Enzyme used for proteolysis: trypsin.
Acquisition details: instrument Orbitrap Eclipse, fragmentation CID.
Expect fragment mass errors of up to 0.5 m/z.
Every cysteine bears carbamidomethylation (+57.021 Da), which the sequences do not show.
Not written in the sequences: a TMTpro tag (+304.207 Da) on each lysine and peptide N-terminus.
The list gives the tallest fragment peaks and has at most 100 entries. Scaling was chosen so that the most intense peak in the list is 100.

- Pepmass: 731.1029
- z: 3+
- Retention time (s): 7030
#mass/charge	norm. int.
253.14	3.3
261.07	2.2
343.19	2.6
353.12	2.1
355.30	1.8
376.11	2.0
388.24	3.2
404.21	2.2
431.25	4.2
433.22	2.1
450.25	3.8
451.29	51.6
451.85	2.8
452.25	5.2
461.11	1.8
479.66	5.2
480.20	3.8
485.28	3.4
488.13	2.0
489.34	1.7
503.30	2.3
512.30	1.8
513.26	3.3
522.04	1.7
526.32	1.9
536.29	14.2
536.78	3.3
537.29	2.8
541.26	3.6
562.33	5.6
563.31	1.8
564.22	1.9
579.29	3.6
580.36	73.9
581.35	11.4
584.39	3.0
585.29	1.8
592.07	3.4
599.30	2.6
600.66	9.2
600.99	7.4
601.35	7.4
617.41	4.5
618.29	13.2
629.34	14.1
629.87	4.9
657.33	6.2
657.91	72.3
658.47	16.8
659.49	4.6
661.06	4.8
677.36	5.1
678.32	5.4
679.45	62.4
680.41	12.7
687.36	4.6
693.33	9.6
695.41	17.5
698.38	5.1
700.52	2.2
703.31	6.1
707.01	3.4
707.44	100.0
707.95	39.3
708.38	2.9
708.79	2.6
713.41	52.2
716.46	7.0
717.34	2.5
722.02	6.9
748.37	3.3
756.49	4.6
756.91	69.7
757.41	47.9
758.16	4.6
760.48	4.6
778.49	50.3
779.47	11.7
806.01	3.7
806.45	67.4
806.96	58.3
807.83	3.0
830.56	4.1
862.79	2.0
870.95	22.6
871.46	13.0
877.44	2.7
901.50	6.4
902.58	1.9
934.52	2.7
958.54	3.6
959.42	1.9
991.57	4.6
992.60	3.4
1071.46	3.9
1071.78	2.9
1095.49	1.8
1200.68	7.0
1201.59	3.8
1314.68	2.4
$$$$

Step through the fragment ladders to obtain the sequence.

The precursor ion (m/z 731.1029, charge 3+) has a neutral mass of 2190.287 Da.

Reading the y ions from the C-terminus, with water plus a proton (19.018) as the start:
y1 451.29: +432.27 = K(+304.21)
y2 580.36: +129.07 = E
y3 679.45: +99.09 = V
y4 778.49: +99.04 = V
y5 877.44: +98.95 = V
y6 934.52: +57.08 = G
y7 991.57: +57.05 = G
Delta (MH+ - last y): 1199.72 = a gap that this step does not resolve

Reading from the N-terminal end, the b series starts at a proton (1.007):
b(n) 716.46: +715.45 = a gap that this step does not resolve
b(n) 830.56: +114.10 = N
b(n) 901.50: +70.94 = A
b(n) 958.54: +57.04 = G
b(n) 1071.78: +113.24 = L/I
b(n) 1200.68: +128.90 = E
b(n) 1314.68: +114.00 = tentatively N, or G + G

Combined: (715.45 Da)NAGLEGGVVVEK. These steps give only the mass of each gap. Any L could be I.

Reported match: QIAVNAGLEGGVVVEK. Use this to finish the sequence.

- (+304.21)-QIAV: calculated 715.455, observed 715.45
Its calculated mass is 2190.287 Da, and the precursor gives 2190.287.

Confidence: 99%
Fragment matches: 707.44 [b(12)²⁺]; 580.36 [y(2)]; 657.91 [b(11)²⁺]; 756.91 [b(13)²⁺]; 806.45 [b(14)²⁺]; 679.45 [y(3)]; 451.29 [y(1)]; 778.49 [y(4)]; 870.95 [b(15)²⁺]; 536.29 [b(8)²⁺]; 629.34 [b(10)²⁺]; 680.41 [y(3) M+1]; 779.47 [y(4) M+1]; 581.35 [y(2) M+1]; 600.66 [b(9)²⁺]; 1200.68 [b(9)]; 716.46 [b(4)]; 901.50 [b(6)]; 562.33 [y(2)-H2O]; 991.57 [y(7)]; 760.48 [y(4)-H2O]; 830.56 [b(5)]; 1201.59 [b(9) M+1]; 958.54 [b(7)]; 992.60 [y(7) M+1]; 1071.78 [b(8)]; 934.52 [y(6)]; 877.44 [y(5)]; 717.34 [b(4) M+1]; 1314.68 [b(11)]; 902.58 [b(6) M+1]; 959.42 [b(7) M+1]; 563.31 [y(2)-H2O M+1]